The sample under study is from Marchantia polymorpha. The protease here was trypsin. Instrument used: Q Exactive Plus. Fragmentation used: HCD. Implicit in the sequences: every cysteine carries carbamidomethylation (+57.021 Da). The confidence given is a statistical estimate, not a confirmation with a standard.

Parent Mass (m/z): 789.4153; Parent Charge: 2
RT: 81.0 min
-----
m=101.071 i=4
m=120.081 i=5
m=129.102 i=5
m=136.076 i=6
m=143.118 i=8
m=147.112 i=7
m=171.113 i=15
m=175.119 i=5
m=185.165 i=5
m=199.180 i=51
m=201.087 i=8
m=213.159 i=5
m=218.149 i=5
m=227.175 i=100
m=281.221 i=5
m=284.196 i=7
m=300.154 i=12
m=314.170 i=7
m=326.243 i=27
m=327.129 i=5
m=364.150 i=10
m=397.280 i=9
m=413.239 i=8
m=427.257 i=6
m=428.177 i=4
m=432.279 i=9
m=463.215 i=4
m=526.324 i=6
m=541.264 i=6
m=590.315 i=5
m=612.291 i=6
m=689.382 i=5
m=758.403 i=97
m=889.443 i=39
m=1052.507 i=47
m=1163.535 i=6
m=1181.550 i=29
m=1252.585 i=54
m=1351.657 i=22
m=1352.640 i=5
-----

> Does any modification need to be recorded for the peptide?
Modifications to report: none.

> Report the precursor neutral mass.
Result 1576.816 Da; calc: (m/z − 1.00728) × 2.

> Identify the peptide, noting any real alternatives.
- LLVAEYMPNDTLAK (confident, 99%)

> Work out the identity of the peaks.
147.112 → y(1)+
218.149 → y(2)+
432.279 → y(4)+
758.403 → y(7)+
889.443 → y(8)+
1052.507 → y(9)+
1181.550 → y(10)+
1252.585 → y(11)+
1351.657 → y(12)+
227.175 → b(2)+
326.243 → b(3)+
397.280 → b(4)+
526.324 → b(5)+
689.382 → b(6)+
129.102 → y(1)-H2O+
1163.535 → y(10)-H2O+
199.180 → a(2)+
143.118 → VA-CO internal
171.113 → VA internal
185.165 → LV-CO internal
201.087 → AE internal
213.159 → LV internal
284.196 → LVA internal
300.154 → VAE internal
327.129 → PND internal
364.150 → AEY internal
413.239 → LVAE internal
428.177 → PNDT internal
463.215 → VAEY internal
541.264 → PNDTL internal
136.076 → immonium Y

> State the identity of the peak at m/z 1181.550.
Peak at m/z 1181.550, assigned y(10)+: the last 10 residues (EYMPNDTLAK), charge 1+.

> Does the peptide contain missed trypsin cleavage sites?
No missed sites.

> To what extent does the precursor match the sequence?
theoretical_mz=789.4158; error=-0.7 ppm.